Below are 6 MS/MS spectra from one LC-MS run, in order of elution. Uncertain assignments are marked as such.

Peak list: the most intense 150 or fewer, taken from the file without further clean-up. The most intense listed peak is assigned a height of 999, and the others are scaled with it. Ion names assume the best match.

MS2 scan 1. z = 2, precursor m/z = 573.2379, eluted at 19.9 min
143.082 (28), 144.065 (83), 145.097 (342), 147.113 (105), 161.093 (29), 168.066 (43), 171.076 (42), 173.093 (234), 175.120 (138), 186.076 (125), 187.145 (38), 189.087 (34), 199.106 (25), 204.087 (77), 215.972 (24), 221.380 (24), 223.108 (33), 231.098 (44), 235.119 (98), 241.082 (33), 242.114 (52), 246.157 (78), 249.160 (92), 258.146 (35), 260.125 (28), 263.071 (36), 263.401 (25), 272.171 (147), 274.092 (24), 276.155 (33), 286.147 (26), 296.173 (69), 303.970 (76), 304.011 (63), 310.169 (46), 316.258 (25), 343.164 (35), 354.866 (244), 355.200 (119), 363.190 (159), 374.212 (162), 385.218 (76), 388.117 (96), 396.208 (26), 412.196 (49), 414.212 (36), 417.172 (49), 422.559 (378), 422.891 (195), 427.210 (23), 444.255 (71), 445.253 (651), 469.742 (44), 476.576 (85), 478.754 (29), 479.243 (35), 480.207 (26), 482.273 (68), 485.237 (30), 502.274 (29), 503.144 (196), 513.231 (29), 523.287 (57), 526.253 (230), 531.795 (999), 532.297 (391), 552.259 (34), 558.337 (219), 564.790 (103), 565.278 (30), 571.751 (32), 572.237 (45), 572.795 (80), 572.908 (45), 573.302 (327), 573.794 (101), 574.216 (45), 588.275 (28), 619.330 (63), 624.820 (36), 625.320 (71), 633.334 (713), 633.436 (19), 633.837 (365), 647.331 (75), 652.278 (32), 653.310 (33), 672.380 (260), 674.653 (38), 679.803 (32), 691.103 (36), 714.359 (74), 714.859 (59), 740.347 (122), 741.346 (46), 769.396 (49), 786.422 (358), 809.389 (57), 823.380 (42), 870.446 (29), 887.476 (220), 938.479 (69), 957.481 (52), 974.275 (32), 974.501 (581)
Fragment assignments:
- y1 +K, 147.113
- y2 +E, 276.155
- y3 +S, 363.190
- y4 +Y, 526.253
- y5 +V, 625.320
- y6 +D, 740.347
- y2-H2O, 258.146
- y7-CH4SO, 823.380
- b2-H2O, 241.082
- b3-H2O, 388.117
- b4-H2O, 503.144
- a2, 231.098
- y6 iso1, 741.346
Candidates:
* EEM(ox)DVYSEK: 90%

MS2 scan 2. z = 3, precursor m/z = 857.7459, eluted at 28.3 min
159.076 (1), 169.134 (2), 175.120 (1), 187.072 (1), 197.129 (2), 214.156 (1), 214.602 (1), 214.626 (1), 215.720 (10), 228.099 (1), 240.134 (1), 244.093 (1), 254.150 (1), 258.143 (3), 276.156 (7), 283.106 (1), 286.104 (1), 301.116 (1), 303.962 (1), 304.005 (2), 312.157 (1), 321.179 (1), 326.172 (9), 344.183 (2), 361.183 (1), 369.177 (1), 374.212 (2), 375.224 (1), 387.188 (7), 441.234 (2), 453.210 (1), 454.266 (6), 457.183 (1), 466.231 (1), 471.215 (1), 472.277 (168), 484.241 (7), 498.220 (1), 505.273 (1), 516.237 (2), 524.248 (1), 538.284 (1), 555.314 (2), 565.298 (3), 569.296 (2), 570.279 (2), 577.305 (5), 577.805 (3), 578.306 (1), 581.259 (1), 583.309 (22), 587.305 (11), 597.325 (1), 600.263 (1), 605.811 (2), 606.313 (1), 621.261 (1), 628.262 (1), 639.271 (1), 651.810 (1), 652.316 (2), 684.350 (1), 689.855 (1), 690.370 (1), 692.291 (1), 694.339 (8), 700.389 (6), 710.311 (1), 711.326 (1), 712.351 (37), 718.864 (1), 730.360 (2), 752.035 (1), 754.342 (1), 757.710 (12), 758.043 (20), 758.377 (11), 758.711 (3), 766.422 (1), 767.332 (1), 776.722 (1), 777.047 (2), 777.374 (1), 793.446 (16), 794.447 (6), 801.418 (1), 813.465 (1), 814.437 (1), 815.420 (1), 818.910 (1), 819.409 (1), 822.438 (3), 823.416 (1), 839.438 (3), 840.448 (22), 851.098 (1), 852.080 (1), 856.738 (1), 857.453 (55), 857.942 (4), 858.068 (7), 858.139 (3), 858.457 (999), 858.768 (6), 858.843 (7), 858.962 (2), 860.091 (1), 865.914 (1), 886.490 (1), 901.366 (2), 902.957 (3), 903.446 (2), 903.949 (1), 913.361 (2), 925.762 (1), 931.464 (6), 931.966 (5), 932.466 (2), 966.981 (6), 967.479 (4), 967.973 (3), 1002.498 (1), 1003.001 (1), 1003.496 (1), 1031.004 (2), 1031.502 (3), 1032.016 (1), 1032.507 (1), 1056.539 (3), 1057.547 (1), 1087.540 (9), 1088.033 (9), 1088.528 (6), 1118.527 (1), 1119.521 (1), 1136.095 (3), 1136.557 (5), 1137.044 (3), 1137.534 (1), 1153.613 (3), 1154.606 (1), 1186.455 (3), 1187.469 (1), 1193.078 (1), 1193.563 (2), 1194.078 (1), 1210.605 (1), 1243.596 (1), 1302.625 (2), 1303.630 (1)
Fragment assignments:
- y1 +R, 175.120
- y3 +GE, 361.183
- y8, 886.490
- y10 +P(ox)G, 1056.539
- y11 +P, 1153.613
- y11(2+), 577.305
- y12 +G, 1210.605
- y12(2+), 605.811
- y14(2+) +PA, 689.855
- y18(2+), 818.910
- y20(2+) +PA, 902.957
- y21(2+) +G, 931.464
- y22(2+) +A, 966.981
- y23(2+) +A, 1002.498
- y24(2+) +G, 1031.004
- y25(2+) +P(ox), 1087.540
- y27(3+) +GP, 776.722
- y28(2+) +G, 1193.078
- b2 +GE, 187.072
- b3 +G, 244.093
- b4 +G, 301.116
- b8, 639.271
- b9 +A, 710.311
- b10 +G, 767.332
- y11-NH3, 1136.557
- b4-H2O, 283.106
- b8-H2O, 621.261
- b9-H2O, 692.291
- a2, 159.076
- p-NH3(3+), 852.080
- y11(2+) iso1, 577.805
- y11(2+) iso2, 578.306
- y12(2+) iso1, 606.313
- y18(2+) iso1, 819.409
- y21(2+) iso1, 931.966
- y21(2+) iso2, 932.466
- y22(2+) iso1, 967.479
- y22(2+) iso2, 967.973
- y23(2+) iso1, 1003.001
- y23(2+) iso2, 1003.496
- y24(2+) iso1, 1031.502
- y10 iso1, 1057.547
- y25(2+) iso1, 1088.033
- y25(2+) iso2, 1088.528
Candidates:
* GEGGPP(ox)GAAGPAGGSGPAGPP(ox)GP(ox)QGVKGER: 35%

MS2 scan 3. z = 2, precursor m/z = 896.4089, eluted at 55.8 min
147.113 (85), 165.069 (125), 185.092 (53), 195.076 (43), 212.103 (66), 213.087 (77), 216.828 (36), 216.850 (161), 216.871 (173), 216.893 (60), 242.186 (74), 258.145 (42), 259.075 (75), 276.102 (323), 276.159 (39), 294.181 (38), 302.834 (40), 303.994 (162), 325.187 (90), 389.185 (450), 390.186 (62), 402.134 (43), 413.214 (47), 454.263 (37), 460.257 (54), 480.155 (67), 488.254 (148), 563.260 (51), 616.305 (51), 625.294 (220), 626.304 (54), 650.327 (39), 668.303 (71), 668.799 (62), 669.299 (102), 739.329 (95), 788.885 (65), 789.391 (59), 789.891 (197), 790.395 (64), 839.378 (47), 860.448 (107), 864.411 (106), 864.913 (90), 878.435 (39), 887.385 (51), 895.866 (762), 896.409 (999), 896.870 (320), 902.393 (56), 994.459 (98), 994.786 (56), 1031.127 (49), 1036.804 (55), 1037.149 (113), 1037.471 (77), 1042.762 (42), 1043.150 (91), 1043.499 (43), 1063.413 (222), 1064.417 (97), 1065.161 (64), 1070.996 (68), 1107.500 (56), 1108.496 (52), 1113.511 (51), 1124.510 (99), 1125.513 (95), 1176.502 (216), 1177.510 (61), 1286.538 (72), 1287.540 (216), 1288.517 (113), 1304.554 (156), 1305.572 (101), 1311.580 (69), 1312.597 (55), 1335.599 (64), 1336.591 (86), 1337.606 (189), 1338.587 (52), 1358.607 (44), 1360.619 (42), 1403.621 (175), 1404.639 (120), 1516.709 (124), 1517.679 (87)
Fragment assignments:
- y1 +K, 147.113
- y2 +E, 276.159
- y3 +H, 413.214
- y5 +PD, 625.294
- y8 +C(cam)YN(deam), 1063.413
- y9 +L, 1176.502
- y10 +Q, 1304.554
- y11 +V, 1403.621
- y12 +L, 1516.709
- b2 +M(ox)Q, 276.102
- b3 +L, 389.185
- b4 +V, 488.254
- b5 +Q, 616.305
- y2-H2O, 258.145
- y10-H2O, 1286.538
- y10-NH3, 1287.540
- b2-CH4SO, 212.103
- b2-NH3, 259.075
- b3-CH4SO, 325.187
- a4, 460.257
- p-CH4SO(2+), 864.411
- p(2+), 896.409
- b3 iso1, 390.186
- p-CH4SO(2+) iso1, 864.913
- y8 iso1, 1064.417
- y9 iso1, 1177.510
Candidates:
* M(ox)QLVQLC(cam)YN(deam)PDHEK: 80%

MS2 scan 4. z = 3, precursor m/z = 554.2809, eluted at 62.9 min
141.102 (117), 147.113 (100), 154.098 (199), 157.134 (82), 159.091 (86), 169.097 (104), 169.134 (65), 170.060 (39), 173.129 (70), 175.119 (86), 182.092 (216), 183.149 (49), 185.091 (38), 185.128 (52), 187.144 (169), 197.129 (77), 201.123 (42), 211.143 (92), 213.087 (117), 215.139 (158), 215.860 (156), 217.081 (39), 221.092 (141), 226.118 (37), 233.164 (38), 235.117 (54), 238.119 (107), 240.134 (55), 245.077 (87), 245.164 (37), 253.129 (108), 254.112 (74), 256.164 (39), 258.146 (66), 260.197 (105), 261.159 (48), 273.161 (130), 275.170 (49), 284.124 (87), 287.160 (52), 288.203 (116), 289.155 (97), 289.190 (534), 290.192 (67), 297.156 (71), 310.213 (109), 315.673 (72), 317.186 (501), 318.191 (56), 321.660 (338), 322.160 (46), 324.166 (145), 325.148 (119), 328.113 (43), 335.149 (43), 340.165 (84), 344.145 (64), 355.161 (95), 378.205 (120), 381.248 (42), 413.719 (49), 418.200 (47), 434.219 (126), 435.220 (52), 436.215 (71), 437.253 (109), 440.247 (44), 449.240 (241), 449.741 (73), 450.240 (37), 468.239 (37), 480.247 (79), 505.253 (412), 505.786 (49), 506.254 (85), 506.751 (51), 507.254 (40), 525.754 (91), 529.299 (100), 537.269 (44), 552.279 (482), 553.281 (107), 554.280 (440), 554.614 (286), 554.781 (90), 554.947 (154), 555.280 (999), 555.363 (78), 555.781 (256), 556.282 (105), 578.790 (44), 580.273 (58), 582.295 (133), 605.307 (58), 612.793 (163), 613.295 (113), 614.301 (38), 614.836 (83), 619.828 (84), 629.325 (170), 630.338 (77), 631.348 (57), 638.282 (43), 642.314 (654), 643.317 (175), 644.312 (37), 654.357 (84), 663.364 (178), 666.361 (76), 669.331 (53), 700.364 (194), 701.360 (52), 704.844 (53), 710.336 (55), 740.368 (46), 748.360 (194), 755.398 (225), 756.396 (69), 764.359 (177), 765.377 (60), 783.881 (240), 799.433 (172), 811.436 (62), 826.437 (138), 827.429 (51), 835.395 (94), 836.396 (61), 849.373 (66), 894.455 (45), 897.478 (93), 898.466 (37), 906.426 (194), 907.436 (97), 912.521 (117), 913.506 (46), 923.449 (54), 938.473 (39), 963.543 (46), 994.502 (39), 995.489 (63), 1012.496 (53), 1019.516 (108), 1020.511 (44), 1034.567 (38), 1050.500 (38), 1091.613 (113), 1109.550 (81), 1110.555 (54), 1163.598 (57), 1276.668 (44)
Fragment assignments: -
Candidates: not identified

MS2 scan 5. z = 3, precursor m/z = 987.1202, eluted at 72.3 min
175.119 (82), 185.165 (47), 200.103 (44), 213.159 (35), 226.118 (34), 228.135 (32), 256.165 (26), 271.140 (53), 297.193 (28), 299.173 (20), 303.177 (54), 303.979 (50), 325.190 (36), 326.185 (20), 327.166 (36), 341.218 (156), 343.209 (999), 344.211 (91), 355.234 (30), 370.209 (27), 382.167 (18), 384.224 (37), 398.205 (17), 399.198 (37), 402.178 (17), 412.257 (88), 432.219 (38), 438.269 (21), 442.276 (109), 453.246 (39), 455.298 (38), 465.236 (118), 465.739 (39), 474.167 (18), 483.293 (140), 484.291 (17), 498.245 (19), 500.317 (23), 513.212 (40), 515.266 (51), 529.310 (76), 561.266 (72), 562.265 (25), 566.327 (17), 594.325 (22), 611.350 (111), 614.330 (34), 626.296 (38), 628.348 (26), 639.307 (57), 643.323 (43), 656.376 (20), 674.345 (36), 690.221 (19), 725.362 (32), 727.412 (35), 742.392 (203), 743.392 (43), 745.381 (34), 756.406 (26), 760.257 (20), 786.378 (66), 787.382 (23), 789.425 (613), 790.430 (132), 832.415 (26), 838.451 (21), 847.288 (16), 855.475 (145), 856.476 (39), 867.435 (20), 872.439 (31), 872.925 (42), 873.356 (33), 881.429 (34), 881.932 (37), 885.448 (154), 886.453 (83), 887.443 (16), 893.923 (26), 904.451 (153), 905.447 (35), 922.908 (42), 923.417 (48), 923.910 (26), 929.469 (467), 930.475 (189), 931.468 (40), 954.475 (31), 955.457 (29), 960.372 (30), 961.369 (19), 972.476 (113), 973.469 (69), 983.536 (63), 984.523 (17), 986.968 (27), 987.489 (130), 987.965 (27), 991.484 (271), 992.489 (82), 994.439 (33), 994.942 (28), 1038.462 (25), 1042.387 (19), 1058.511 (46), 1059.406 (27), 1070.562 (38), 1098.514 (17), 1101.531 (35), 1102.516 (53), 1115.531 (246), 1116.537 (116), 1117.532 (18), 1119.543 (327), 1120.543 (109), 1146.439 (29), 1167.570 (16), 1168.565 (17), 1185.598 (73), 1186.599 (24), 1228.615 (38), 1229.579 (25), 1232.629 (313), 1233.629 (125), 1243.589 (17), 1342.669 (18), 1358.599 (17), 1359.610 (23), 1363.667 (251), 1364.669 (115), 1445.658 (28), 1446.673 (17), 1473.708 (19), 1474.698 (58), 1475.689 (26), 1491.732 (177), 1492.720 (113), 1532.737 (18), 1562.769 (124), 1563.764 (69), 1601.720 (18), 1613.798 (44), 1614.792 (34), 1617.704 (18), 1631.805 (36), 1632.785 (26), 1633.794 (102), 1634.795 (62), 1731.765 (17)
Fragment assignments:
- y1 +R, 175.119
- y2 +Q, 303.177
- y3 +E, 432.219
- y4 +E, 561.266
- y5 +L, 674.345
- y6 +A, 745.381
- y7 +S, 832.415
- y8 +P, 929.469
- y8(2+), 465.236
- y9 +E, 1058.511
- y10 +G, 1115.531
- y11 +L, 1228.615
- y12 +N, 1342.669
- y18(2+), 994.439
- b3 +PGA, 226.118
- b4 +V, 325.190
- b6 +GA, 453.246
- b8 +GE, 639.307
- b9 +F, 786.378
- b10 +V, 885.448
- b11 +S, 972.476
- b14 +PC(cam)E, 1358.599
- y10-NH3, 1098.514
- b10-H2O, 867.435
- b11-H2O, 954.475
- a4, 297.193
- GAV internal, 228.135
- AVGA internal, 299.173
- SPC(cam)E internal, 474.167
- y8(2+) iso1, 465.739
- y4 iso1, 562.265
- b9 iso1, 787.382
- b10 iso1, 886.453
- y8 iso1, 930.475
- y18(2+) iso1, 994.942
- y10 iso1, 1116.537
- y10 iso2, 1117.532
- b14 iso1, 1359.610
Candidates:
* PGAVGAGEFVSPC(cam)ESGDNLGEPSALEEQR: 99%

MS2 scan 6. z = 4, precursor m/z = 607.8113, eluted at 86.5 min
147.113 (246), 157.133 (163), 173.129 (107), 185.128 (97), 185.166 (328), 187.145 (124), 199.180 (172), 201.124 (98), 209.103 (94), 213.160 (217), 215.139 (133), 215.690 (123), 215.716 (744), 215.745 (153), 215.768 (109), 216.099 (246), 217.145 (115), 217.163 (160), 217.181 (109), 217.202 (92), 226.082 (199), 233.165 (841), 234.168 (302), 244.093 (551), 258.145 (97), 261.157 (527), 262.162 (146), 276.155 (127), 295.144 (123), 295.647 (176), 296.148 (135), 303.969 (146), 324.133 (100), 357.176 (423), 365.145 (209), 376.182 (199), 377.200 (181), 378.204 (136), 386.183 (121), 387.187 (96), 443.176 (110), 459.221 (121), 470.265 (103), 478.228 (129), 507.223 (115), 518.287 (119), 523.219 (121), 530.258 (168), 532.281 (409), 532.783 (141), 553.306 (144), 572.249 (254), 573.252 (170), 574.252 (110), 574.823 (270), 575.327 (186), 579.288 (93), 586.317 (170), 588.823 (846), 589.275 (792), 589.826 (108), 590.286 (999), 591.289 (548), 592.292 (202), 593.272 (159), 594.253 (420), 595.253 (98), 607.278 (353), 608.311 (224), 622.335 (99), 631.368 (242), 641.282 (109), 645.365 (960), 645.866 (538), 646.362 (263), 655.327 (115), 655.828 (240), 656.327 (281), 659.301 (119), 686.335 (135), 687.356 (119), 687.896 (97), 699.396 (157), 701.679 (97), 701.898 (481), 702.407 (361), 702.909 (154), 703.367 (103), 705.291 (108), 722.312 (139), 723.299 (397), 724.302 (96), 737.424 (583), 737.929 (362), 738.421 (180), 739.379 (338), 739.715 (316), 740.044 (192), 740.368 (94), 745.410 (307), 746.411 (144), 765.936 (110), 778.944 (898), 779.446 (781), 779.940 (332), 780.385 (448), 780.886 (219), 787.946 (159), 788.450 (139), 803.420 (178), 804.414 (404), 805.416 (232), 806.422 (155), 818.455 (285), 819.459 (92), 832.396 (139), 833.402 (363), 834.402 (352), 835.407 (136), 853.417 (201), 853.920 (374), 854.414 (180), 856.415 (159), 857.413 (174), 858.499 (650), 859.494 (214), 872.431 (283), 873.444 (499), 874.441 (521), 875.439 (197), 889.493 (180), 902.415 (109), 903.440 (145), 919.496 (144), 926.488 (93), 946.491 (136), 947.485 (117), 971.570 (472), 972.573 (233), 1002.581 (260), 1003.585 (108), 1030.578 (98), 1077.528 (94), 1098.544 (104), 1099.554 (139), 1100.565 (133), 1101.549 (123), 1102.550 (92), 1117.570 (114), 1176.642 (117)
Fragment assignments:
- y1 +K, 147.113
- y3 +GG, 261.157
- y4 +N(deam), 376.182
- y5 +M(ox), 523.219
- y6 +A, 594.253
- y7 +E, 723.299
- b2 +LA, 185.128
- b8, 926.488
- b9(2+) +H, 532.281
- b10 +L, 1176.642
- b10(2+), 588.823
- b11(2+) +L, 645.365
- b12(2+) +L, 701.898
- b13(2+) +A, 737.424
- b14(2+) +T, 787.946
- y5-CH4SO, 459.221
- y6-CH4SO, 530.258
- y7-CH4SO, 659.301
- y7-H2O, 705.291
- b14-H2O(2+), 778.944
- a2, 157.133
- y3 iso1, 262.162
- b9(2+) iso1, 532.783
- y6 iso1, 595.253
- b11(2+) iso1, 645.866
- b11(2+) iso2, 646.362
- y7 iso1, 724.302
- b13(2+) iso1, 737.929
- b14-H2O(2+) iso1, 779.446
- b14(2+) iso1, 788.450
Candidates:
* LADLIERDHLLLATMEAM(ox)N(deam)GGK: 98%

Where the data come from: The sample was prepared from Bos taurus. Experimental condition: material: testes parenchyma. The protein sample was treated with trypsin for digestion. The instrument in this experiment was Q Exactive; ions were fragmented by HCD.